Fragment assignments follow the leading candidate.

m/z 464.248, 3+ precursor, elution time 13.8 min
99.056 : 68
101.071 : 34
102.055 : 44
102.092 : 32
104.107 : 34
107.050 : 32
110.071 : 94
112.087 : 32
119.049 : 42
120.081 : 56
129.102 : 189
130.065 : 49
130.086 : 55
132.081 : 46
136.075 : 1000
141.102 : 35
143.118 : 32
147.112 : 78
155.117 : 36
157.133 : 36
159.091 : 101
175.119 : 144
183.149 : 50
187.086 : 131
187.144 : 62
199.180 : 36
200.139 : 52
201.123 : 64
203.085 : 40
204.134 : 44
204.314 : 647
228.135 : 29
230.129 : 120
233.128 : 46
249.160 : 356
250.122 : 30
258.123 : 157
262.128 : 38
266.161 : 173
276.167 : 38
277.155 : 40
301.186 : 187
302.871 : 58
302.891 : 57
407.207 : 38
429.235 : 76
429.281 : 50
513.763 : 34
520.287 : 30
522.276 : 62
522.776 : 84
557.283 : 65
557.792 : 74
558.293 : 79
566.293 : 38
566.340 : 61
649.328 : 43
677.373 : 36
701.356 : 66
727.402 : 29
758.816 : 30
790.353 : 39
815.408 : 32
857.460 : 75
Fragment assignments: immonium Q (101.071), immonium H (110.071), y1-H2O (129.102), y1-NH3 (130.086), immonium Y (136.075), y1 (147.112), immonium W (159.091), y2 (204.134), internal AW-CO (230.129), a2 (249.160), internal AW (258.123), internal HK (266.161), b2 (277.155), y3 (301.186), y7^2 (429.235), y4 (429.281), y8-NH3^2 (513.763), y8^2 (522.276), internal YQHK (557.283), y9^2 (557.792), y9^2 M+1 (558.293), y5 (566.340), y6-NH3 (677.373), y7 (857.460)
Matches:
1. YIAWYQHKPGK (near certain)
PTMs: none; Matched intensity: 56%; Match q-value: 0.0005; Observed mass: 1389.722 Da; Stretches of unproven order: Y1-I2, Y5-Q6

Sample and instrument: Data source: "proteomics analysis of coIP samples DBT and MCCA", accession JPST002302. Sample from Mus musculus. Conditions of this sample: treatment: IgG control pull-down. Cleavage enzyme: trypsin. Acquisition details: instrument Q Exactive, fragmentation HCD.